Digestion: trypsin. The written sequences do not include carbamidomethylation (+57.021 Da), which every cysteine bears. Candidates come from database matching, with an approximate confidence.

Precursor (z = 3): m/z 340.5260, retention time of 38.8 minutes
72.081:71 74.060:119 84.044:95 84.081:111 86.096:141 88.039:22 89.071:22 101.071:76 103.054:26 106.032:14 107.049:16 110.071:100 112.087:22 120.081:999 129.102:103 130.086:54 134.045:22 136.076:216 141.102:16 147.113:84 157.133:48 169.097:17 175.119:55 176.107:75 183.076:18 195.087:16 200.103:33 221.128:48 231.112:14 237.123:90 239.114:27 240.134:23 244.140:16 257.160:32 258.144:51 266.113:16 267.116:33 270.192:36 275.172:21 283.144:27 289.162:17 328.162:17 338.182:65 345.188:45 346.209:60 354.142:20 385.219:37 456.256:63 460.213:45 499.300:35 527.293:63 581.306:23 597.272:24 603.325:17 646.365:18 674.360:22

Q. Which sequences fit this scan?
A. ALRDAFAQK, 0.99

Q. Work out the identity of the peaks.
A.
y1 147.113
y1++ 74.060
y2 275.172
y3 346.209
b4 456.256
b5 527.293
b6 674.360
y1-H2O 129.102
y1-NH3 130.086
y2-H2O 257.160
y2-NH3 258.144
a2 157.133
a5 499.300
a6 646.365
int AQ 200.103
int LR 270.192
int LRD 385.219
immonium Q-NH3 84.044
immonium K-NH3 84.081
immonium L/I 86.096
immonium D 88.039
immonium Q 101.071
immonium R-NH3 112.087
immonium F 120.081

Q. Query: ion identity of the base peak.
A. m/z 120.081 represents immonium F, namely the immonium ion of phenylalanine.

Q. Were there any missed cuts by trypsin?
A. Yes; the enzyme missed 1, after R3.

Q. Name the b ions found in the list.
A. b4, b5 and b6.

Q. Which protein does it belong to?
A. Aspartate ammonia-lyase (aspA, P56149, Helicobacter pylori), residues 164 to 172.